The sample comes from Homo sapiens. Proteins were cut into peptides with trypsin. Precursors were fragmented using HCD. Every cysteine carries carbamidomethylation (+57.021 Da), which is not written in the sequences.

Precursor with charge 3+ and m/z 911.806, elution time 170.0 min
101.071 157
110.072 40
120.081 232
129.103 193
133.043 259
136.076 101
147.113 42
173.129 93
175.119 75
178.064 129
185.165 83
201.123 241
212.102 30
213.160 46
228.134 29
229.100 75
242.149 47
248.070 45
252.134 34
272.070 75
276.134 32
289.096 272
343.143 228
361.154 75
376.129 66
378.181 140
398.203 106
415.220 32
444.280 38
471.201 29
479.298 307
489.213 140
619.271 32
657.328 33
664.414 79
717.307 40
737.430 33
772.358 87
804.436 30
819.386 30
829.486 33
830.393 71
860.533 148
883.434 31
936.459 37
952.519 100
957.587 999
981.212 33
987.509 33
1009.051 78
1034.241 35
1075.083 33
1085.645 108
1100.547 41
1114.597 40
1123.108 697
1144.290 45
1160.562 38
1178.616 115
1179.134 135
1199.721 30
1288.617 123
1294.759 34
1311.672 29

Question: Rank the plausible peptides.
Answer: LSCQPMLSLDDFQLQPPVTFRLK - 0.99

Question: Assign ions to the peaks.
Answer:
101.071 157 imm(Q)
110.072 40 unknown
120.081 232 imm(F)
129.103 193 y1-H2O
133.043 259 imm(C(cam))
136.076 101 unknown
147.113 42 y1
173.129 93 a2
175.119 75 unknown
178.064 129 unknown
185.165 83 unknown
201.123 241 b2
212.102 30 unknown
213.160 46 unknown
228.134 29 unknown
229.100 75 int. PM
242.149 47 int. QL
248.070 45 int. SC
252.134 34 unknown
272.070 75 unknown
276.134 32 int. FQ
289.096 272 int. CQ
343.143 228 b3-H2O
361.154 75 b3
376.129 66 int. SCQ
378.181 140 unknown
398.203 106 unknown
415.220 32 unknown
444.280 38 unknown
471.201 29 b4-H2O
479.298 307 y8^2
489.213 140 b4
619.271 32 unknown
657.328 33 int. PMLSLD
664.414 79 y5
717.307 40 b6
737.430 33 y12^2
772.358 87 unknown
804.436 30 unknown
819.386 30 unknown
829.486 33 unknown
830.393 71 b7
860.533 148 y7
883.434 31 unknown
936.459 37 unknown
952.519 100 y16^2
957.587 999 y8
981.212 33 unknown
987.509 33 unknown
1009.051 78 y17^2
1034.241 35 unknown
1075.083 33 unknown
1085.645 108 y9
1100.547 41 unknown
1114.597 40 y19-NH3^2
1123.108 697 y19^2
1144.290 45 unknown
1160.562 38 unknown
1178.616 115 y20-NH3^2
1179.134 135 unknown
1199.721 30 unknown
1288.617 123 unknown
1294.759 34 unknown
1311.672 29 unknown

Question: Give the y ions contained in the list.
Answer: y1, y5, y7, y8, y9, y12, y16, y17 and y19.